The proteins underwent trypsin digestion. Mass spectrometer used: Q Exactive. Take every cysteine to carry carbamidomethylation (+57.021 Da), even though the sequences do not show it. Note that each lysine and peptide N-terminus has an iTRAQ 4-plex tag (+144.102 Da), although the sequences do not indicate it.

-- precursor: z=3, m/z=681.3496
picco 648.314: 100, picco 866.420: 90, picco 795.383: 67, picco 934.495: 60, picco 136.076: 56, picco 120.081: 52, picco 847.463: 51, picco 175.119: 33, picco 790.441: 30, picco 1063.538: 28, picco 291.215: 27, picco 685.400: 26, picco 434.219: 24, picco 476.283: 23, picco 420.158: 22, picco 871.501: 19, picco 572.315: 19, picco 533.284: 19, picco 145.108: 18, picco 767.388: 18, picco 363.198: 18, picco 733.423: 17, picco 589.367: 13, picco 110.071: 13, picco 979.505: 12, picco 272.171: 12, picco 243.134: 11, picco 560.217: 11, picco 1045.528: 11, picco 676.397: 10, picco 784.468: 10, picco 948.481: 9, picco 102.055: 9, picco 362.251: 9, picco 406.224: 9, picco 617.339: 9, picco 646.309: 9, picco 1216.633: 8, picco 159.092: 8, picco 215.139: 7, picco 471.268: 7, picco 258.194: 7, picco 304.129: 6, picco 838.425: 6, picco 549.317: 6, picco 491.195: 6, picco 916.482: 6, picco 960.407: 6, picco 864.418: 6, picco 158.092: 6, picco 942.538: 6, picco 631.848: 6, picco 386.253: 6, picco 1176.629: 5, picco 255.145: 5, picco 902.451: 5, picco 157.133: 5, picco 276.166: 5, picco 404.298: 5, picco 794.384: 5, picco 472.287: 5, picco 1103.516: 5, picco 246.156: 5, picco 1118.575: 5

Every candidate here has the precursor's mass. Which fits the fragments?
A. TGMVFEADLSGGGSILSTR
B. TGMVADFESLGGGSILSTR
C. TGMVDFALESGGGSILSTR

The answer is C. Matched b and y fragment ions: 13 for A, 14 for B and 19 for C.

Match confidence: 99%
Annotation: immonium E at 102.055 | immonium F at 120.081 | tag ion at 145.108 | y1-NH3+ at 158.092 | y1+ at 175.119 | internal LE-CO at 215.139 | internal LE at 243.134 | b1+ at 246.156 | y2+ at 276.166 | y3+ at 363.198 | a3+ at 406.224 | b3+ at 434.219 | y4+ at 476.283 | b4+ at 533.284 | y5+ at 589.367 | b5+ at 648.314 | y6+ at 676.397 | y7+ at 733.423 | a6+ at 767.388 | y8+ at 790.441 | b6+ at 795.383 | a7+ at 838.425 | y9+ at 847.463 | b7+ at 866.420 | y10-H2O+ at 916.482 | y10+ at 934.495 | b8+ at 979.505 | y11-H2O+ at 1045.528 | y11+ at 1063.538 | y12+ at 1176.629